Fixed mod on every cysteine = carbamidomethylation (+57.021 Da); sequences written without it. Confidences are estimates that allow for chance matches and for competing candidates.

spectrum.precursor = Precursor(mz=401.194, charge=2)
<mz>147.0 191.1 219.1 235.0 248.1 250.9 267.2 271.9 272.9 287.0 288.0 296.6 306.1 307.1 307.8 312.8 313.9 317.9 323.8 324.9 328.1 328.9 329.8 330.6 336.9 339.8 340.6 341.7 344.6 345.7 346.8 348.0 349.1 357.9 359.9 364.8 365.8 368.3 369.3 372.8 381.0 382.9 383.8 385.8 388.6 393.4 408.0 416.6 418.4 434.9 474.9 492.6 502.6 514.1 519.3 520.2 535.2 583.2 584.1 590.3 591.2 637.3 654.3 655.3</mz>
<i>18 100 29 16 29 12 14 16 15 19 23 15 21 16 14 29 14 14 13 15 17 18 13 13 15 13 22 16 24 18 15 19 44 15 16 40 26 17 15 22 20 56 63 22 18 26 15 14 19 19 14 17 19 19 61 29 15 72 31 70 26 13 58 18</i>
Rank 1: FASM[+15.9949]TTK, probability 0.99
Modifications: oxidation on M4; Molecular formula: C34H56N8O12S; Protein: Ferredoxin--NADP+ reductase, subunit alpha (HMPREF0389_00043, D6GR39); Taxon: Filifactor alocis; Observed mass: 800.373 Da
Annotation:
a2	191.1
y5	583.2
y6	654.3
y3	349.1
y5 isotope	584.1
b2	219.1
y2	248.1
b3	306.1
y1	147.0
y6-NH3 or b6-H2O	637.3

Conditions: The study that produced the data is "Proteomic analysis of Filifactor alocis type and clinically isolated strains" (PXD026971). Organism: Filifactor alocis. Recorded for this sample: material: cells; medium: fastidious anaerobe agar; time: 3 days; extract: tryptic digest (PreOmics iST). Proteins were subjected to digestion with trypsin. The spectra come from Orbitrap Fusion, and fragmentation was by HCD. Fragment tolerance: 0.5 m/z.